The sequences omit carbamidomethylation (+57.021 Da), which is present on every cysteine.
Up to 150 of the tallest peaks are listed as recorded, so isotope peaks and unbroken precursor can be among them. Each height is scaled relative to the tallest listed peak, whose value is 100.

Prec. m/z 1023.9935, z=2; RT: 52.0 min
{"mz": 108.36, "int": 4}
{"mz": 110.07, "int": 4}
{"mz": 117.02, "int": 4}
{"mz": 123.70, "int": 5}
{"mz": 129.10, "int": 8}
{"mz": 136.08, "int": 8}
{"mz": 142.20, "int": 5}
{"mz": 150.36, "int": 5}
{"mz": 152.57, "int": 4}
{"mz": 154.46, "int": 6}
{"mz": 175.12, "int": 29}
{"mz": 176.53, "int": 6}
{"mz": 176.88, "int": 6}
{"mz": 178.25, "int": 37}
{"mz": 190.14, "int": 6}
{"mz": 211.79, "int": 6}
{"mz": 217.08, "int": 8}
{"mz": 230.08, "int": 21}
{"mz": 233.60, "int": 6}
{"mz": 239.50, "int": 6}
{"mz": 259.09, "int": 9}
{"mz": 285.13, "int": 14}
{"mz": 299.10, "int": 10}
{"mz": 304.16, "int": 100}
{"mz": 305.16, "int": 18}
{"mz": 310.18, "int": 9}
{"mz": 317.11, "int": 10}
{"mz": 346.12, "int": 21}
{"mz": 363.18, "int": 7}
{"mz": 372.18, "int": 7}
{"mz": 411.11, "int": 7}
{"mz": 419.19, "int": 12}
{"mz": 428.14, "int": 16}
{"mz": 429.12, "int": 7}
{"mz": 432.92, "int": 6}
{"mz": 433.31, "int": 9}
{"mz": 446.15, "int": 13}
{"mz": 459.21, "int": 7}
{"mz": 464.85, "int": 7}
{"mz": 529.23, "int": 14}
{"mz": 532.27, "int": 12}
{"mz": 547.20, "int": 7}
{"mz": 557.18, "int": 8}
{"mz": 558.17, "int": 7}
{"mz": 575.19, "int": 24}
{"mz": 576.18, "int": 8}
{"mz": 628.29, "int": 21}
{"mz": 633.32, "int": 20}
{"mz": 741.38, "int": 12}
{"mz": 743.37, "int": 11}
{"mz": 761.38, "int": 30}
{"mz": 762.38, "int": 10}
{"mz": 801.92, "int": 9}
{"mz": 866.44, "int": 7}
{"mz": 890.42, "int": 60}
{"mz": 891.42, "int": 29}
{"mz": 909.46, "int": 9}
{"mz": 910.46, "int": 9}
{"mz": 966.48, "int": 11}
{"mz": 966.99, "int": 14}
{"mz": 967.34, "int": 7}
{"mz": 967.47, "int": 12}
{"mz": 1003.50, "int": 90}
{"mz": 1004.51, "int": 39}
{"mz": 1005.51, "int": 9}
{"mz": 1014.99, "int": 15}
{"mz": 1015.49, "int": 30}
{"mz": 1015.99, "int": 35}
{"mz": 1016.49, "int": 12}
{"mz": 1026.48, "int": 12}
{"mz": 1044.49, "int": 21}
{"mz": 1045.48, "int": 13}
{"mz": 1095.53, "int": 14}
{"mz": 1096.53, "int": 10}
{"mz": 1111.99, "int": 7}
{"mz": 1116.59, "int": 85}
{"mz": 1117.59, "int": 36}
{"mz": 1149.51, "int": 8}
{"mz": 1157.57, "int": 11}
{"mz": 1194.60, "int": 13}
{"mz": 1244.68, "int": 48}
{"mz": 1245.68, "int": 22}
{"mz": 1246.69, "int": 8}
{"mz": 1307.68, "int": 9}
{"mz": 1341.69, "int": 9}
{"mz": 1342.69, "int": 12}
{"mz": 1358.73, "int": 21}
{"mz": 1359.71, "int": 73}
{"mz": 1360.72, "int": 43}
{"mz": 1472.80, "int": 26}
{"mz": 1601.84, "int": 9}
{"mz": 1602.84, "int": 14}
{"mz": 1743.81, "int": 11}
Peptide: DNSEEIN[+0.9840]KLLEQTLDER
Confidence in the match: almost certain
Next best: -
Modified residues: deamidation on N7
Molecular formula: C84H139N23O36
Monoisotopic mass: 2045.9753 Da
Error: -1.4 ppm
Explained intensity: 77%
Residues the ladder does not order: none
Peak labels: 304.16 (y2), 1003.50 (y8), 1116.59 (y9), 1359.71 (y11), 890.42 (y7), 1244.68 (y10), 1360.72 (y11 13C), 1004.51 (y8 13C), 1117.59 (y9 13C), 1015.99 (precursor-NH3++ 13C), 1015.49 (precursor-NH3++), 761.38 (y6), 175.12 (y1), 891.42 (y7 13C), 1472.80 (y12), 575.19 (b5), 1245.68 (y10 13C), 346.12 (int SEE), 1044.49 (b9), 230.08 (b2), 633.32 (y5), 305.16 (y2 13C), 428.14 (b4-H2O), 1014.99 (precursor-H2O++), 966.99 (y16++ 13C), 1602.84 (y13 13C), 446.15 (b4), 1045.48 (b9 13C), 532.27 (y4), 1342.69 (y11-NH3), 419.19 (y3), 1016.49 (a9), 1026.48 (b9-H2O), 1743.81 (b15), 966.48 (y16++), 743.37 (y6-H2O), 1157.57 (b10), 762.38 (y6 13C), 299.10 (b3-H2O), 317.11 (b3), 1601.84 (y13), 1341.69 (y11-H2O), 909.46 (y15++), 259.09 (int EE), 1005.51 (y8 13C2), 557.18 (b5-H2O), 217.08 (int SE), 1246.69 (y10 13C2), 372.18 (int EEI), 459.21 (int SEEI), 547.20 (a5), 429.12 (b4-NH3), 558.17 (b5-NH3)

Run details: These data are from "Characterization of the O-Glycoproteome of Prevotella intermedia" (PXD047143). The sample originates from Prevotella intermedia ATCC 25611 = DSM 20706. The sample: strain: ATCC 25611. Digested with trypsin. MS/MS acquired on Orbitrap Fusion Lumos.